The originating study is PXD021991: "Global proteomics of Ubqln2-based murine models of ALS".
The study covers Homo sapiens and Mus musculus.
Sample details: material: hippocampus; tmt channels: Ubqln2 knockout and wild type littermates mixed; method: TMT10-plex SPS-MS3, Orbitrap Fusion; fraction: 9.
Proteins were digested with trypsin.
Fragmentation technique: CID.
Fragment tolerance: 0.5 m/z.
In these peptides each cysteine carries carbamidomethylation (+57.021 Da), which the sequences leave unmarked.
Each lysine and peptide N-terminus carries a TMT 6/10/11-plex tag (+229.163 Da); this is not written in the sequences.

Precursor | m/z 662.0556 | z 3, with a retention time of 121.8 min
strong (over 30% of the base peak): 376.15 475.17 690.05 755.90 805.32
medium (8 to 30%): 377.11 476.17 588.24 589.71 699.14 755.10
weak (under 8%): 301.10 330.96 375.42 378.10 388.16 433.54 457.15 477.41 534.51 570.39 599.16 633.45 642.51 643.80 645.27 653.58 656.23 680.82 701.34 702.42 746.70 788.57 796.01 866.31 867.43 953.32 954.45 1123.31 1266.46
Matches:
* ASPGPGGLSGGESLLVK | 0.99
Elemental formula: C82[13C]8H152N20[15N]2O27 | Theoretical neutral mass: 1983.1406 Da | Precursor mass error: +2.2 ppm | Backbone bonds with an ion: 8 of 16 | From protein: Striatin-4 (Strn4, P58404) | Residues: 222-238 | Protein's organism: Mus musculus | Observed mass: 1983.145 Da | Order taken from the database: P3-L8, S9-E12
Peak identities: 301.10 = b1; 376.15 = y1; 377.11 = y1 13C; 388.16 = b2; 475.17 = y2; 476.17 = y2 13C; 588.24 = y3; 589.71 = b12-18(2+); 599.16 = b12(2+); 633.45 = b13-18(2+); 642.51 = b13(2+); 656.23 = precursor-18(3+); 690.05 = b14-18(2+); 699.14 = b14(2+); 701.34 = y4; 702.42 = y4 13C; 755.90 = b15(2+); 788.57 = y5; 805.32 = b16(2+); 866.31 = b8